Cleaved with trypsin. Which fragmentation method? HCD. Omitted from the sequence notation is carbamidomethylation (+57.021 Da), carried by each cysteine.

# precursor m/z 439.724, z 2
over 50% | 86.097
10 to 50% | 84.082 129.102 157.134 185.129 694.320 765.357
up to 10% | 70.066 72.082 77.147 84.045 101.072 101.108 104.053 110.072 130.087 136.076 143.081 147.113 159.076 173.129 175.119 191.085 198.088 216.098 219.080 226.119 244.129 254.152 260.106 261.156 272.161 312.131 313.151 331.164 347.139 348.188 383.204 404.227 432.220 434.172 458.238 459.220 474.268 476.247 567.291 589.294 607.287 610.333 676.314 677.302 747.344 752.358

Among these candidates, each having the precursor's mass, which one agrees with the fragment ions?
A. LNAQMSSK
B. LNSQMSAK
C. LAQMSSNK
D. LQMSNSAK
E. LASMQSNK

Option E.

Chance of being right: 99%
Fragment assignments: 84.045 imm. Q-NH3; 84.082 imm. K-NH3; 86.097 imm. L/I; 101.072 imm. Q; 101.108 imm. K; 104.053 imm. M; 129.102 y1-H2O; 130.087 y1-NH3; 147.113 y1; 157.134 a2; 159.076 internal AS; 185.129 b2; 191.085 internal SM-CO; 198.088 internal QS-H2O; 216.098 internal QS; 219.080 internal SM; 244.129 y2-NH3; 254.152 b3-H2O; 260.106 internal MQ; 261.156 y2; 272.161 b3; 331.164 y3-NH3; 347.139 internal SMQ; 348.188 y3; 434.172 internal SMQS; 458.238 y4-H2O; 459.220 y4-NH3; 476.247 y4; 607.287 y5; 676.314 y6-H2O; 694.320 y6; 747.344 y7-H2O; 765.357 y7
Probably mixed in: RPEVQHYQTR [z=3] - 175.119 y1; 383.204 b3; 404.227 y3; 567.291 y4; 610.333 b5